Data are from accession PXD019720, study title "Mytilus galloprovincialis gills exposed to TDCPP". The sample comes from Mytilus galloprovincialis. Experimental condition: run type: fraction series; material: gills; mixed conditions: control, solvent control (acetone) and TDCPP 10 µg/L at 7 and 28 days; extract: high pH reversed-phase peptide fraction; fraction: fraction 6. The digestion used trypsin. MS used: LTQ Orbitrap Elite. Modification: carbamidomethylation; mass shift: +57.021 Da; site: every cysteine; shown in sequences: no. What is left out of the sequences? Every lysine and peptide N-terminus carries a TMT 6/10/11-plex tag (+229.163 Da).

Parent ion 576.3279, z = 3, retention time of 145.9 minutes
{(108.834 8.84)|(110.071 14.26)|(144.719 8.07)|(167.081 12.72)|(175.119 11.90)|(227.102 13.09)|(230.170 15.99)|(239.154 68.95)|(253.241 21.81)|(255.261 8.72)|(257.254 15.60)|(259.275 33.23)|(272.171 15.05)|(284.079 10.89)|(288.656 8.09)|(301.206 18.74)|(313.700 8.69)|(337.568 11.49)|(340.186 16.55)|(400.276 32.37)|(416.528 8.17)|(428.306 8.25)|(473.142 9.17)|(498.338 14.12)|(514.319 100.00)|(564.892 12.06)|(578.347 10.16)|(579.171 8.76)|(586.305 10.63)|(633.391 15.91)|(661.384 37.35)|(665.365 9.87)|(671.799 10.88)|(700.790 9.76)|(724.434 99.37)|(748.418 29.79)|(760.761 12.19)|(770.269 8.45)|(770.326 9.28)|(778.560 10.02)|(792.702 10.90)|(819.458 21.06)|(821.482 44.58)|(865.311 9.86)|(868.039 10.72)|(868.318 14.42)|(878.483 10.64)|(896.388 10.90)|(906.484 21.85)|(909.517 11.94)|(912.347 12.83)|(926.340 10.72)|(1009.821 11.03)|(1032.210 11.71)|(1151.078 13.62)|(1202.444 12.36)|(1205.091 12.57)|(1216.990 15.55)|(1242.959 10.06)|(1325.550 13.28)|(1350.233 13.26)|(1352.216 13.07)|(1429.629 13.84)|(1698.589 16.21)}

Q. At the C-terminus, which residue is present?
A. R = arginine.

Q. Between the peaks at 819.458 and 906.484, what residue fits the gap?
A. For a gap of 87.026, the match is serine (S), with residue mass 87.032.

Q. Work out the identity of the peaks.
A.
y1+	175.119
cleaved tag	230.170
y2+	272.171
b1+	301.206
internal-PEI	340.186
b2+	400.276
y4+	498.338
b3+	514.319
a4+	633.391
b4+	661.384
y6+	724.434
b5+	748.418
b6+	819.458
y7+	821.482
b7+	906.484

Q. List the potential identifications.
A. AVNFSASPPEIIPR - firm, 99%

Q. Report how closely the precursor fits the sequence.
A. Expected m/z 576.3278; deviation +0.1 ppm.

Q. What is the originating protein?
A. Uncharacterized protein (MGAL_10B072946, A0A8B6GGX9), residues 690 to 703.